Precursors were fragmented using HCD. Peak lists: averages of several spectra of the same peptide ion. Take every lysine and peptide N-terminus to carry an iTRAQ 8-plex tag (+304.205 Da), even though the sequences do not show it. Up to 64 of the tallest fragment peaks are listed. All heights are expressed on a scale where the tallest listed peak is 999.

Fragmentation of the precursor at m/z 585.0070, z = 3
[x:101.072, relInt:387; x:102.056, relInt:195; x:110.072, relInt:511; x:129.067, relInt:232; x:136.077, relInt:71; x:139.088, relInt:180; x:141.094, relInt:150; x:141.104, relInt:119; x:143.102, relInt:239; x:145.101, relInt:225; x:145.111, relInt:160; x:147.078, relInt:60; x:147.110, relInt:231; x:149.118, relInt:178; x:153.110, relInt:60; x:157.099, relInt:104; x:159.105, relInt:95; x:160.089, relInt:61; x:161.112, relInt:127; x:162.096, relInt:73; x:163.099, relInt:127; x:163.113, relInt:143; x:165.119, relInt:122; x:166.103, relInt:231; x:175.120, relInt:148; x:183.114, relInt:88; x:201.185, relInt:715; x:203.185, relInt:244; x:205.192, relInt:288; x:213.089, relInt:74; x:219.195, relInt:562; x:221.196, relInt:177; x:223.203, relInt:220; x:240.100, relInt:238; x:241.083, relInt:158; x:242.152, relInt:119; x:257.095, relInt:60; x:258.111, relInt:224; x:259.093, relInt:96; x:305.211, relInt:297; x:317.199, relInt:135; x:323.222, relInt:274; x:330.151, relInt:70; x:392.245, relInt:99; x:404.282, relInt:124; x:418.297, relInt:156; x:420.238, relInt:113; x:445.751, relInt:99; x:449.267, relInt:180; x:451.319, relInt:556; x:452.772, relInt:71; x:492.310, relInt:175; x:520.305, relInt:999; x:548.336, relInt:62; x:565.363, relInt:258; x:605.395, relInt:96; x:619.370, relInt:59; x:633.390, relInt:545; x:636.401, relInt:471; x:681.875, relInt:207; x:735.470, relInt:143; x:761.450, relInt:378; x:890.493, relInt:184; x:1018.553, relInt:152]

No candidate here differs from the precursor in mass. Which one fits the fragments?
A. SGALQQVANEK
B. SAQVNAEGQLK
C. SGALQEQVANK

It is C, SGALQEQVANK. A count of matched b and y ions gives 6 for A, 2 for B and 11 for C.

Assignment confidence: firm
Annotation: b(3) (520.31); y(1) (451.32); b(4) (633.39); y(3) (636.40); Q immonium (101.07); b(5) (761.45); whole tag (305.21); y(2) (565.36); E immonium (102.06); b(6) (890.49); b(2) (449.27); a(3) (492.31); b(7) (1018.55); y(4) (735.47); GAL internal (242.15); b(1) (392.25); a(4) (605.40); y(2)-NH3 (548.34); y(3)-NH3 (619.37)